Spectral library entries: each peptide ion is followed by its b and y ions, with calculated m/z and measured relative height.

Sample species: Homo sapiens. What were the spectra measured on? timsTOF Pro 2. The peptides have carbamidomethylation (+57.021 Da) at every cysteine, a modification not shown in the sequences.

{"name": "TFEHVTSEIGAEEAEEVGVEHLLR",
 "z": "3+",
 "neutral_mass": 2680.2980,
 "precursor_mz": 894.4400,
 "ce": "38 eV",
 "mass": [378.166, 515.225, 538.346, 586.783, 626.338, 667.389, 715.341, 715.825, 751.344, 755.381, 802.373, 815.865, 823.478, 875.952, 880.386, 922.547, 931.416, 983.989, 1044.500, 1051.589, 1084.047, 1172.558, 1180.632, 1251.669, 1380.712],
 "relInt": [59, 38, 72, 30, 52, 33, 39, 36, 62, 100, 41, 52, 54, 45, 47, 39, 45, 33, 23, 43, 38, 35, 33, 36, 45],
 "annotation": ["b3", "b4", "y4", "b11 2+", "y11 2+", "y5", "b6", "b13 2+", "b14 2+", "y13 2+", "b7", "b15 2+", "y7", "y16 2+", "b16 2+", "y8", "b8", "y18 2+", "b9", "y9", "y20 2+", "b11", "y10", "y11", "y12"]}

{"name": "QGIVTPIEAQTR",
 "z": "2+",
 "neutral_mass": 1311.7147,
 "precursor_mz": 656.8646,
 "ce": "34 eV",
 "mass": [299.171, 475.262, 499.287, 604.305, 717.389, 814.442, 915.489, 1014.558, 1127.642, 1138.610],
 "relInt": [65, 43, 72, 36, 36, 100, 44, 26, 37, 50],
 "annotation": ["b3", "y4", "b5", "y5", "y6", "y7", "y8", "y9", "y10", "b11"]}

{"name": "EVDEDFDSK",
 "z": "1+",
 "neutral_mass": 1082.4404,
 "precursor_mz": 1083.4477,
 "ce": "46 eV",
 "mass": [496.240, 735.283, 740.310, 850.310, 855.337],
 "relInt": [68, 50, 38, 100, 70],
 "annotation": ["y4", "b6", "y6", "b7", "y7"]}

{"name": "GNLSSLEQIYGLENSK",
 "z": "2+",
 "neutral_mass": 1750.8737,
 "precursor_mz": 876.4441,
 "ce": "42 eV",
 "mass": [459.220, 590.314, 647.336, 810.399, 829.405, 923.483, 942.489, 1051.542, 1162.574, 1180.584, 1293.668, 1380.701],
 "relInt": [88, 79, 70, 100, 44, 67, 57, 53, 63, 16, 29, 77],
 "annotation": ["b5", "y5", "y6", "y7", "b8", "y8", "b9", "y9", "b11", "y10", "y11", "y12"]}

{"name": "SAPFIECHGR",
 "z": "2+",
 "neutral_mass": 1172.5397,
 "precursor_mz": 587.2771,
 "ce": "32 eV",
 "mass": [403.198, 529.230, 658.273, 771.357, 918.425, 999.435, 1015.478],
 "relInt": [26, 64, 72, 100, 21, 13, 22],
 "annotation": ["b4", "y4", "y5", "y6", "y7", "b9", "y8"]}